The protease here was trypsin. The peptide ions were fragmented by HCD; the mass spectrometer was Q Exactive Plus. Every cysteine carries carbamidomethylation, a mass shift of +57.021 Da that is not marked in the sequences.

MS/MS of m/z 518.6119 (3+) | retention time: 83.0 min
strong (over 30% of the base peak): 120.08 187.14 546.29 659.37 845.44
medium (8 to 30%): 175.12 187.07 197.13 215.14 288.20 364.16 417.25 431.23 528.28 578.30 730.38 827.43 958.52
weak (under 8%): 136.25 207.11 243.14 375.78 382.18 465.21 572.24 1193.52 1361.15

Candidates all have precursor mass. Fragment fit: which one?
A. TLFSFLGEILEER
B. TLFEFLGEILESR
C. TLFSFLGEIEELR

Best fit: C

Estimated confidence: near certain
Peak annotations: 120.08 -> imm. F | 175.12 -> y1 | 187.07 -> internal GE | 187.14 -> a2 | 197.13 -> b2-H2O | 215.14 -> b2 | 243.14 -> internal EI | 288.20 -> y2 | 417.25 -> y3 | 431.23 -> b4-H2O | 528.28 -> y4-H2O | 546.29 -> y4 | 578.30 -> b5-H2O | 659.37 -> y5 | 827.43 -> y7-H2O | 845.44 -> y7 | 958.52 -> y8